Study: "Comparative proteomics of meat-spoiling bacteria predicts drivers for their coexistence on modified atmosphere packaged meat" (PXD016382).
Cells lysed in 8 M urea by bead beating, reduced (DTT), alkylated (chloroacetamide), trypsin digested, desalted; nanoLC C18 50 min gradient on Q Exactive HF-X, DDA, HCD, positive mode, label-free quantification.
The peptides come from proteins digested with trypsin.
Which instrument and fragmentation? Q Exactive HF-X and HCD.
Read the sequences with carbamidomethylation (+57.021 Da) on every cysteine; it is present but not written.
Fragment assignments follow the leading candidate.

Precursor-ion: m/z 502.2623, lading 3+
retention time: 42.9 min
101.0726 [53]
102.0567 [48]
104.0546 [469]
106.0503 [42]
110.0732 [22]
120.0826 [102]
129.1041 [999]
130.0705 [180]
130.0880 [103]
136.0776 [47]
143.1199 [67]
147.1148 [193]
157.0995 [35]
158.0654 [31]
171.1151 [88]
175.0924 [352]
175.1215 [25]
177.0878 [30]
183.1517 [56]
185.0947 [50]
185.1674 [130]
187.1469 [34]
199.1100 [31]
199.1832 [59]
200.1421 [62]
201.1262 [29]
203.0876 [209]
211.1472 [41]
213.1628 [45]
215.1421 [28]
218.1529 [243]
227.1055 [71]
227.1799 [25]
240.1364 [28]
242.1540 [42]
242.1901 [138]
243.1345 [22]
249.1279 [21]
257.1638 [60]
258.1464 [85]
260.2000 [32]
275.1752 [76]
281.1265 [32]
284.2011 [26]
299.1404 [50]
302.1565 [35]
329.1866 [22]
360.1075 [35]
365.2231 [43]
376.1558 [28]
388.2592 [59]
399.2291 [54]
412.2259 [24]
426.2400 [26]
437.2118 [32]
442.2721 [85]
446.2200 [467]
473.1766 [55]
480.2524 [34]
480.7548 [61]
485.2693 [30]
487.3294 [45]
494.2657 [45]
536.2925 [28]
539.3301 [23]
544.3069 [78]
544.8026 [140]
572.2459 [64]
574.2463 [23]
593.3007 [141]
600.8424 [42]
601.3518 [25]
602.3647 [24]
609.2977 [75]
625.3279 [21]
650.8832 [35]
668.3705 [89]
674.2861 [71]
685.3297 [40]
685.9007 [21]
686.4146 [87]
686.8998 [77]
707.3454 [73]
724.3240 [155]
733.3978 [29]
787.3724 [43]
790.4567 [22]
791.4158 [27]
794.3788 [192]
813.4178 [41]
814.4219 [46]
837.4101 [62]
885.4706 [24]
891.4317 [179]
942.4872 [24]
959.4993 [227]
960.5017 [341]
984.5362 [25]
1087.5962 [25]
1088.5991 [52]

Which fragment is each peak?
m/z 147.11: y1+ +K
m/z 218.15: y2+ +A
m/z 365.22: y3+ +F
m/z 494.27: y4+ +E
m/z 609.30: y5+ +D
m/z 724.32: y6+ +D
m/z 837.41: y7+ +L
m/z 200.14: b2+ +AK
m/z 329.19: b3+ +E
m/z 442.27: b4+ +L
m/z 539.33: b5+ +P
m/z 668.37: b6+ +E
m/z 129.10: y1-H2O+
m/z 130.09: y1-NH3+
m/z 201.13: y2-NH3+
m/z 102.06: imm. E
m/z 120.08: imm. F

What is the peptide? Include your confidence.
AKELPELDDEFAK (99%)

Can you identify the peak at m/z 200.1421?
The annotation at m/z 200.1421 is b2+, which stands for the first 2 residues (AK), charge 1+.

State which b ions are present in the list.
b2, b3, b4, b5 and b6.